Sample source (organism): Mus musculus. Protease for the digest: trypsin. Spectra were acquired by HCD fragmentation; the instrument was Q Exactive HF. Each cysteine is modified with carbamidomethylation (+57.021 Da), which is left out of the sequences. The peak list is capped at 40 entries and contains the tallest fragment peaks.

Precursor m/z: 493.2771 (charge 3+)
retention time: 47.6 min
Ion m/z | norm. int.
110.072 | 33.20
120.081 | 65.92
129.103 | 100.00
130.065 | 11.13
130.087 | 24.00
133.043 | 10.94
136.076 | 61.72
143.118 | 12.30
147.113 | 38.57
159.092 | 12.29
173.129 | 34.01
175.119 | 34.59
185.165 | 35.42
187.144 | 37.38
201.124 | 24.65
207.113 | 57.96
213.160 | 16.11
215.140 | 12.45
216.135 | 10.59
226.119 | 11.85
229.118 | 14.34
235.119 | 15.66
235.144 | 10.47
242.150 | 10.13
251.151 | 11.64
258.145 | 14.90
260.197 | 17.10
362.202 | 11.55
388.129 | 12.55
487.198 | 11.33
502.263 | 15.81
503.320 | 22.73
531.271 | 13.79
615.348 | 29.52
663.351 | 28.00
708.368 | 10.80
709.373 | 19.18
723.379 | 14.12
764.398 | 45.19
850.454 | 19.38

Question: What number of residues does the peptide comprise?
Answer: A total of 15 residues.

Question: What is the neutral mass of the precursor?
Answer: 1476.809 Da = 3 × (m/z − 1.00728).

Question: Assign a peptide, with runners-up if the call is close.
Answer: SKASAGLVTCGSVLK
Match confidence: 0.99
Other contenders: none

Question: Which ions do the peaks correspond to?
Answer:
129.103  y(1)-H2O
130.087  y(1)-NH3
133.043  immonium C(cam)
147.113  y(1)
215.140  y(4)-NH3++
216.135  b(2)
242.150  internal-AGL
260.197  y(2)
502.263  b(6)
503.320  y(5)
615.348  b(7)
663.351  y(6)
764.398  y(7)

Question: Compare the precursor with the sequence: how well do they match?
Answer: Calculated m/z 493.2729 implies an error of +8.4 ppm.

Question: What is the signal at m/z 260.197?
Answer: m/z 260.197, ion y(2), the last 2 residues (LK), charge 1+.

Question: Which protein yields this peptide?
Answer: Stromal cell-derived factor 2-like protein 1 (Sdf2l1, Q9ESP1), residues 29 to 43.

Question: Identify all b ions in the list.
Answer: b2, b6 and b7.